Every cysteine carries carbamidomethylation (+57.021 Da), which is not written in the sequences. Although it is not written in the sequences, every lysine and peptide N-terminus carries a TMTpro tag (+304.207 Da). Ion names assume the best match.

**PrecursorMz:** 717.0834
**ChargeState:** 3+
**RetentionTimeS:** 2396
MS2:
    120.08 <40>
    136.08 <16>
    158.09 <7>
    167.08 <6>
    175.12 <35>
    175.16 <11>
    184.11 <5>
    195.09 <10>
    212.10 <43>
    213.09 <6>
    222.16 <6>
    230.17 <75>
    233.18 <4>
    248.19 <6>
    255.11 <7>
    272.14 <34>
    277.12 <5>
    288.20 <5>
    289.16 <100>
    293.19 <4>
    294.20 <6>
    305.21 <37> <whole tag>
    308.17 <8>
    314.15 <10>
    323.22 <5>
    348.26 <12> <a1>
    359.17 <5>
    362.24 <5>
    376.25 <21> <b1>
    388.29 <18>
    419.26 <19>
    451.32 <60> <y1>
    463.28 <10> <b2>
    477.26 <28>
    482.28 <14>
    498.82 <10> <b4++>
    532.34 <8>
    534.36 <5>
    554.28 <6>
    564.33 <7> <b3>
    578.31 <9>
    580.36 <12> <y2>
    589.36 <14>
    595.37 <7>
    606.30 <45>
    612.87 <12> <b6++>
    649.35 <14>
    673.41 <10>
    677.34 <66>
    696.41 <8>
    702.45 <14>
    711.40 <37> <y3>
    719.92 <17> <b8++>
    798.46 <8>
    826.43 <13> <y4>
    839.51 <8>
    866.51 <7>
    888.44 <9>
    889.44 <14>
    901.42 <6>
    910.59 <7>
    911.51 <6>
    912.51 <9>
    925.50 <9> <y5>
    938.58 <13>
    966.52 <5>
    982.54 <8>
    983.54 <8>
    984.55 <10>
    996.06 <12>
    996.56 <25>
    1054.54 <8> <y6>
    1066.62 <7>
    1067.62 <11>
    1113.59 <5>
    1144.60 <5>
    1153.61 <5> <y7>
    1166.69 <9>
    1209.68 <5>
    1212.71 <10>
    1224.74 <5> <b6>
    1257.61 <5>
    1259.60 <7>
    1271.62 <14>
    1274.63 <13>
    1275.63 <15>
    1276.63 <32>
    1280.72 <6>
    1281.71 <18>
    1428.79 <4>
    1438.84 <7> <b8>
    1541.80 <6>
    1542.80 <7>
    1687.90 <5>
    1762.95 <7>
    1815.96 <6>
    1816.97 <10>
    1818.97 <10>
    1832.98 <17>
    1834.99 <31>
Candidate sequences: {"ASTKVEVDMEK": "99%"}
Modifications: only the fixed ones | Elemental formula: C75[13C]21H164N16[15N]6O29S | Monoisotopic mass: 2148.2282 Da | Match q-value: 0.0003 | Precursor neutral mass: 2148.228 Da

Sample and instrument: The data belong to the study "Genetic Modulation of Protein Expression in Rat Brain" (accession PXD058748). Organism of origin: Rattus norvegicus. The proteins underwent trypsin digestion. Mass spectrometer: Orbitrap Fusion. Fragmentation method: HCD.